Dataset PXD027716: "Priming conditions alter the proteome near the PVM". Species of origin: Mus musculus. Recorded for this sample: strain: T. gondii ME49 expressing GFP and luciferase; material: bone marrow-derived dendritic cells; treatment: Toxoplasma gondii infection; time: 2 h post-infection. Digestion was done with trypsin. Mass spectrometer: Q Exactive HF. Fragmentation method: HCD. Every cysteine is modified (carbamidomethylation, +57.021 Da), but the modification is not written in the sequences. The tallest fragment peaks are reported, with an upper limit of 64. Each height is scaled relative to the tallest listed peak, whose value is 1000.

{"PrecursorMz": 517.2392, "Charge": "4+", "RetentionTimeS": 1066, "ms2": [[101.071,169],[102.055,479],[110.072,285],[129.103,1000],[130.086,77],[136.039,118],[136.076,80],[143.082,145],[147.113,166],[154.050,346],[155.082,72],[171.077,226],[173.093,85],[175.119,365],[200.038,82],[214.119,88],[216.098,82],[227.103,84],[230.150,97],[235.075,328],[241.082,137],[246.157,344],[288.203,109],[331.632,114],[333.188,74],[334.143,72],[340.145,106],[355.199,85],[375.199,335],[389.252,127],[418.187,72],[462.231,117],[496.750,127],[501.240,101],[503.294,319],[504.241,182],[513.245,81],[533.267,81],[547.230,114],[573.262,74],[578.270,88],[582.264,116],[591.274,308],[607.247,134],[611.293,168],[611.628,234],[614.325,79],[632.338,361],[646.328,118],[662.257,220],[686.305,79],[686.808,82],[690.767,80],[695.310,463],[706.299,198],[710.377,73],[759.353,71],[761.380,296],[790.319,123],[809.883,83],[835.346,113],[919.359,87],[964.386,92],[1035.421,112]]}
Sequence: SM[+15.9949]VNTKPEKAEEDSEEAR
Conf.: near certain, 99%
Other candidates: none
Modifications: oxidation on M2 | Monoisotopic mass: 2064.9270 Da | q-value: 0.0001 | Taxon: Mus musculus | Measured neutral mass: 2064.928 Da
Fragment assignments: 102.06 immonium E; 171.08 b2-CH4SO; 175.12 y1; 235.08 b2; 246.16 y2; 334.14 b3; 355.20 int. KPE; 375.20 y3; 501.24 p-CH4SO++++; 504.24 y4; 573.26 y5-H2O; 578.27 y15+++; 582.26 y10++; 591.27 y5; 611.29 y16+++; 611.63 y16+++ iso1; 686.31 y12-H2O++; 686.81 y12-H2O++ iso1; 695.31 y12++; 706.30 y6; 759.35 y13++; 809.88 y14++; 835.35 y7; 964.39 y8; 1035.42 y9